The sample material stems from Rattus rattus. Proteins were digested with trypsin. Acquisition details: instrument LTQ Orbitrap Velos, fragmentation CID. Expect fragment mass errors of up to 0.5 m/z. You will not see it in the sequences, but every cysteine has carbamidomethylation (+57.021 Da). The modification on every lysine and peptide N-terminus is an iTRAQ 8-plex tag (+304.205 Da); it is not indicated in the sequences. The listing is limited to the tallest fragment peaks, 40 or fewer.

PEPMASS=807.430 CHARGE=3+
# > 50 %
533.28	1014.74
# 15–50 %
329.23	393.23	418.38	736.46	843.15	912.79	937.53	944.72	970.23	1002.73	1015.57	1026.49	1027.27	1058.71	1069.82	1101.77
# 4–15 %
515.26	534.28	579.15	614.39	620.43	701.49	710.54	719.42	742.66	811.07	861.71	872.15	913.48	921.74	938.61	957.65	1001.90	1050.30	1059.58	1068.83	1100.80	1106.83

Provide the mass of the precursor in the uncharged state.
2419.268 Da [(m/z − 1.00728) × 3].

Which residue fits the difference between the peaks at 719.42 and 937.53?
It works out to 218.11, which fits tryptophan (W) with dioxidation (residue mass 218.07).

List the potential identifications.
IDSVW[+31.9898]PFEKVADAM[+15.9949]R
Estimated confidence: fairly confident, 90%
Competing matches: -

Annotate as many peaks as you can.
* 393.23 = y3 +AM[+15.9949]R
* 579.15 = y5 +AD
* 742.66 = y10(2+)
* 944.72 = y13(2+) +SVW[+31.9898]
* 1001.90 = y14(2+) +D
* 418.38 = b1 +I
* 533.28 = b2 +D
* 719.42 = b4 +SV
* 937.53 = b5 +W[+31.9898]
* 872.15 = b9(2+)
* 921.74 = b10(2+) +V
* 1014.74 = b12(2+) +AD
* 1050.30 = b13(2+) +A
* 515.26 = b2-H2O
* 701.49 = b4-H2O
* 912.79 = b10-H2O(2+)
* 620.43 = b3 or y8(2+)
* 534.28 = b2 M+1
* 938.61 = b5 M+1